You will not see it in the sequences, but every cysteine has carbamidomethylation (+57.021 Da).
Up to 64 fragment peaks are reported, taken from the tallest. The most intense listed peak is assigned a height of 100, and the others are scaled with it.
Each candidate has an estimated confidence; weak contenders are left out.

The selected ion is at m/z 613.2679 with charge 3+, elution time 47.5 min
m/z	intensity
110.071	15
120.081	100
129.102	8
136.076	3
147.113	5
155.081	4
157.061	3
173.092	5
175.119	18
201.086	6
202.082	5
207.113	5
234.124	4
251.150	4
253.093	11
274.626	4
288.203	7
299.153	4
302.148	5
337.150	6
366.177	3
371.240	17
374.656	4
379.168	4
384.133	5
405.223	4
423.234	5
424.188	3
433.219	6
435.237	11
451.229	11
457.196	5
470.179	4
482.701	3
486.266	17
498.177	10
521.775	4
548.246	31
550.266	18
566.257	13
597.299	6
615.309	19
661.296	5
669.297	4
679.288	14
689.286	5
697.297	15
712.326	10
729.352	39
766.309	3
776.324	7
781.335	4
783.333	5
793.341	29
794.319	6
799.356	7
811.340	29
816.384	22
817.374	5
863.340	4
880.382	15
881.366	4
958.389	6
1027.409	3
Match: EAIHDMNFSNEDM(ox)IR
Est. probability: 0.99
Precursor mass error: +2.6 ppm
Matched intensity: 75%
Observed mass: 1836.782 Da
Interpreted peaks: {"imm. H": 110.071, "imm. F": 120.081, "a2+": 173.092, "y1+": 175.119, "b2+": 201.086, "SN internal": 202.082, "IH internal": 251.150, "HD internal": 253.093, "b5-H2O++": 274.626, "y2+": 288.203, "IHD internal": 366.177, "y3-CH4SO+": 371.240, "HDM internal": 384.133, "a4+": 423.234, "b4-H2O+": 433.219, "y3+": 435.237, "b4+": 451.229, "y4-CH4SO+": 486.266, "HDMN internal": 498.177, "b5-H2O+": 548.246, "y4+": 550.266, "b5+": 566.257, "y5-CH4SO+": 615.309, "y5-H2O+": 661.296, "a6+": 669.297, "b6-H2O+": 679.288, "b6+": 697.297, "y6-CH4SO+": 729.352, "y6-NH3+": 776.324, "b7-NH3+": 794.319, "b7+": 811.340, "y7-CH4SO+": 816.384, "y7+": 880.382}

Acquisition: Sample: Homo sapiens. Experimental condition: clinical group: histologically normal; time: adult; material: ovary; extract: basic reversed-phase peptide fractionation; method: basic reversed-phase fractionation, LTQ Orbitrap Elite; fraction: 01. Proteins were cut into peptides with trypsin. The fragmentation method was HCD.